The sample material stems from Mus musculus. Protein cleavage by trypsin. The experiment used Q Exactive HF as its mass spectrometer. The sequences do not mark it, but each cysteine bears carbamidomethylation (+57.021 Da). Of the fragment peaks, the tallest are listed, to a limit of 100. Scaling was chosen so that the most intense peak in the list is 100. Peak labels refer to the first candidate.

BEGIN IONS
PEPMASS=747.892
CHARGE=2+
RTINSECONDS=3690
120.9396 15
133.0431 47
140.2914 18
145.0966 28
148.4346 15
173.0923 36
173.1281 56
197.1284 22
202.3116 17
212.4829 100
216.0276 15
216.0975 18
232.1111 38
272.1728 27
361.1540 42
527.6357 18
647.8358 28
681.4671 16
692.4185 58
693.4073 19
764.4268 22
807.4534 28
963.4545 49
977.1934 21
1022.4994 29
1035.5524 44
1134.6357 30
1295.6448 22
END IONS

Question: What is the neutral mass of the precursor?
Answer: With 1.00728 as the proton mass, (m/z − 1.00728) × 2 = 1493.769 Da.

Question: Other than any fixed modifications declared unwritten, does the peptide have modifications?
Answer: No reportable modification.

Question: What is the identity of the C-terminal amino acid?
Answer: It is arginine (R).

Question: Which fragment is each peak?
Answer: 133.04 is Imm-C(cam); 173.13 is a_2; 272.17 is y_2; 361.15 is b_3; 647.84 is y_11^2+; 692.42 is y_6; 807.45 is y_7; 1035.55 is y_9; 1134.64 is y_10

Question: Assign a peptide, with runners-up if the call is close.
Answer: SICVEVDHGLLPR - 99%

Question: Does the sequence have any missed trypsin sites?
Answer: No missed cleavages.

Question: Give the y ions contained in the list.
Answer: y2, y6, y7, y9, y10 and y11.

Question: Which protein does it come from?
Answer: Thyroid hormone-inducible hepatic protein (Thrsp, Q62264), residues 65 to 77.